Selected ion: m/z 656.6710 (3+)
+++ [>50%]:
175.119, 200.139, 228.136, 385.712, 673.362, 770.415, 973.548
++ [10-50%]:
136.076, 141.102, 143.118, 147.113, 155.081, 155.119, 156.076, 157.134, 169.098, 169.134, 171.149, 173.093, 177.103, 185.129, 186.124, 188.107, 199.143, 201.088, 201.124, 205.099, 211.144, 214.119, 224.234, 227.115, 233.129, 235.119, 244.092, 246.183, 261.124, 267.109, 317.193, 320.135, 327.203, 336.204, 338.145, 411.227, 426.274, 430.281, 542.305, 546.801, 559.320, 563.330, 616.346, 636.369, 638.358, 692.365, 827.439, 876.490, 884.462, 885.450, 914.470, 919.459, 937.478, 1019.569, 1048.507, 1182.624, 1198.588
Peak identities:
| m/z | ion |
|---|---|
| 155.081 | internal GP |
| 157.134 | internal IA-CO |
| 171.149 | internal VV-CO |
| 175.119 | y1 |
| 177.103 | internal GF-CO |
| 185.129 | internal IA |
| 199.143 | internal VV |
| 200.139 | a2 |
| 205.099 | internal GF |
| 228.136 | b2 |
| 244.092 | internal GGE |
| 267.109 | internal HE |
| 317.193 | y3 |
| 327.203 | b3 |
| 336.204 | internal VVH |
| 385.712 | y8^2+ |
| 426.274 | b4 |
| 430.281 | y4 |
| 559.320 | y5 |
| 563.330 | b5 |
| 616.346 | y6 |
| 673.362 | y7 |
| 692.365 | b6 |
| 770.415 | y8 |
| 827.439 | y9 |
| 884.462 | y10 |
| 919.459 | b9-H2O |
| 937.478 | b9 |
| 1198.588 | b12 |
Suggested sequence: (+57.02)-AVVVHESTGFGGPGGEIAAR
Chance of being right: 75%

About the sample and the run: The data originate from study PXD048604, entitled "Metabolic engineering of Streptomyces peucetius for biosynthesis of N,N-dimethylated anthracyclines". The biological source of the sample is Streptomyces peucetius subsp. caesius. The proteins underwent trypsin digestion. Run on Q Exactive HF, fragmented with HCD.